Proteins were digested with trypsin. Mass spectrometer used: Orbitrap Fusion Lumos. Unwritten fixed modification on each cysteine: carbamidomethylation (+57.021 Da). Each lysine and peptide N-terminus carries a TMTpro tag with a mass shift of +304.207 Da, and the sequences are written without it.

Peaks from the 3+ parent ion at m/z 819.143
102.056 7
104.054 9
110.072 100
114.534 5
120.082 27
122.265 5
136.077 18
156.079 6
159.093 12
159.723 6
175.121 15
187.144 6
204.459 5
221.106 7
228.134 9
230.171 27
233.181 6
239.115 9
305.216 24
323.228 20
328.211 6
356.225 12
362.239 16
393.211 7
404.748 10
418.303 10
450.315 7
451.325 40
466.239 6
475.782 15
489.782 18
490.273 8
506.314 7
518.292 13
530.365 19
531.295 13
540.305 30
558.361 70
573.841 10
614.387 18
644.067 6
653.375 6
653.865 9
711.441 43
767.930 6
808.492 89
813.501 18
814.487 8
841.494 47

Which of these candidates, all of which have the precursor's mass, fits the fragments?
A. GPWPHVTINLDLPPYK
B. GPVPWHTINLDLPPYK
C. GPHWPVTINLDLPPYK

Answer: B
Matched b and y fragment ions: 11 for A, 13 for B and 11 for C.

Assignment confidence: 0.99
Fragment ions: 110.07 (imm H) | 808.49 (y4) | 558.36 (b3) | 841.49 (b5) | 711.44 (y3) | 451.33 (y1) | 540.31 (b7^2) | 305.22 (tag ion) | 530.37 (a3) | 614.39 (y2) | 136.08 (imm Y) | 489.78 (b6^2) | 813.50 (a5) | 362.24 (b1) | 531.30 (b7-H2O^2) | 159.09 (imm W) | 356.23 (y3^2) | 404.75 (y4^2) | 228.13 (int. IN) | 239.12 (int. HT) | 653.87 (b9^2) | 221.11 (int. HT-H2O) | 767.93 (b11^2)